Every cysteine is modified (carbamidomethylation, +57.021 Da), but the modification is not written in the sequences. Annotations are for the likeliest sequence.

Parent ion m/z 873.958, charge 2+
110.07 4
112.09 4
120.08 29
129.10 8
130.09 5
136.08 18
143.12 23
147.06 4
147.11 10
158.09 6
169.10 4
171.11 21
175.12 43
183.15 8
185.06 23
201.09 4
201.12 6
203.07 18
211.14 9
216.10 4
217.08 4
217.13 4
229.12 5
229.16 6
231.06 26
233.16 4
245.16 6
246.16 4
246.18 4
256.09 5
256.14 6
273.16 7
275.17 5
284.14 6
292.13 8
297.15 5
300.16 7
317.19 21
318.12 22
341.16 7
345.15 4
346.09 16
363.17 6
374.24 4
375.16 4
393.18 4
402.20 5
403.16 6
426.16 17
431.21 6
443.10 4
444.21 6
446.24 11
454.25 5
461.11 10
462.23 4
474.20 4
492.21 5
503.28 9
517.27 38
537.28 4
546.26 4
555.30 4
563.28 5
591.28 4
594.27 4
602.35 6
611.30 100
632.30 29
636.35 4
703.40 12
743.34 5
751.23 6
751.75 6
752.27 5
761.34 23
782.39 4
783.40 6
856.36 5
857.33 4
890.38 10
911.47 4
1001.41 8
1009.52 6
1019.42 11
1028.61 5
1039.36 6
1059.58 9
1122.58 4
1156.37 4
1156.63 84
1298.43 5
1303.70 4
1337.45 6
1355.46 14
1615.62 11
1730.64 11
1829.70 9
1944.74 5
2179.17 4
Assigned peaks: 147.11 (y1 +K), 246.18 (y2 +V), 374.24 (y3 +Q), 503.28 (y4 +E), 602.35 (y5 +V), 703.40 (y6 +T), 1059.58 (y9 +WGL), 1156.63 (y10 +P), 1303.70 (y11 +F), 171.11 (b2 +AV), 300.16 (b3 +E), 444.21 (b5 +SG), 591.28 (b6 +F), 130.09 (y1-NH3), 229.16 (y2-NH3), 143.12 (a2), 563.28 (a6), 292.13 (internal SGF), 341.16 (internal PWG), 431.21 (internal FPW), 454.25 (internal PWGL), 555.30 (internal PWGLT), 120.08 (Imm-F)
First choice: AVESGFPWGLTVEQVK (prob. 99%)
Elemental formula: C81H123N19O24
Monoisotopic mass: 1745.8988 Da
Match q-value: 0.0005

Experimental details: The study covers Spodoptera frugiperda and Trichoplusia ni. Conditions of this sample: strain: Sf21; material: cells; extract: tryptic peptides, high pH reversed-phase prefractionated; method: MaxQuant Andromeda peak list, HCD FTMS. Digested with trypsin. Where isotope peaks gave a fragment's charge, it was converted to its singly charged m/z.